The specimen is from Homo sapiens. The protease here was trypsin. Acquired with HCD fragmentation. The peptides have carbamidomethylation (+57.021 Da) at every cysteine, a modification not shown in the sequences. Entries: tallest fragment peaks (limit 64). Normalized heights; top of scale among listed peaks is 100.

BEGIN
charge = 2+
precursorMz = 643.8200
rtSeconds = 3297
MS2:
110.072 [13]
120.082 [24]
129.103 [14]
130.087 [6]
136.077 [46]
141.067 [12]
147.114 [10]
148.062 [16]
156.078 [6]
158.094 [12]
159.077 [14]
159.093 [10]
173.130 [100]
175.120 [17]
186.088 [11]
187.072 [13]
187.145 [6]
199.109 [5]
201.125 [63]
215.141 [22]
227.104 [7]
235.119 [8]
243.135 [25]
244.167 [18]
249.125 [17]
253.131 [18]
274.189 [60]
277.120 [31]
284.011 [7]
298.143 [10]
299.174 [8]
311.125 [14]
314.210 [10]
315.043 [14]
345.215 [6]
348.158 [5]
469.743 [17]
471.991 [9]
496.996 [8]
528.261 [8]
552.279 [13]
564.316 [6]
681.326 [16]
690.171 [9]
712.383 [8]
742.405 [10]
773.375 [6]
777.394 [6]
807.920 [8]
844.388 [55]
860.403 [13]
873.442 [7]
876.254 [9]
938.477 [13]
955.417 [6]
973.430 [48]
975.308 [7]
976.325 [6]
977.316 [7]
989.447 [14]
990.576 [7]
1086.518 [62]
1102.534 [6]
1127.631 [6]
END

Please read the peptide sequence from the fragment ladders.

For the precursor at m/z 643.8200 in charge state 2+, the neutral mass is 1285.625 Da.

y fragments, read from the C-terminus, starting with one water and one proton (19.018):
y1 175.120: +156.102 = R
y2 274.189: +99.069 = V
y4 552.279: +278.090 = a gap that may be D + Y, or F + M, or M + M(+15.99) (this step gives no order)
y5 681.326: +129.047 = E
y6 844.388: +163.062 = Y
y7 973.430: +129.042 = E
y8 1086.518: +113.088 = L/I
Difference between MH+ and the last y ion: 200.11 = a gap that may be L/I + S, or T + V (this step gives no order)

The b series goes from the N-terminus, and its starting value is a proton (1.007):
b2 201.125: +200.118 = a gap that may be L/I + S, or T + V (this step gives no order)
b3 314.210: +113.085 = L/I

These steps get as far as <200.118>LEYE<278.090>VR, leaving the gaps open. Read L as L or I.

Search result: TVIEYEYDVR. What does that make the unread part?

200.118 Da is TV, whose residues add up to 200.116.
278.090 Da is YD, whose residues add up to 278.090.
Its calculated mass is 1285.619 Da, and the precursor gives 1285.625.

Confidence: 0.99
Annotated peaks: 136.08 (imm(Y)) | 158.09 (y1-NH3) | 173.13 (a2) | 175.12 (y1) | 201.13 (b2) | 215.14 (internal IE-CO) | 243.14 (internal IE) | 274.19 (y2) | 314.21 (b3) | 552.28 (y4) | 681.33 (y5) | 844.39 (y6) | 955.42 (y7-H2O) | 973.43 (y7) | 1086.52 (y8)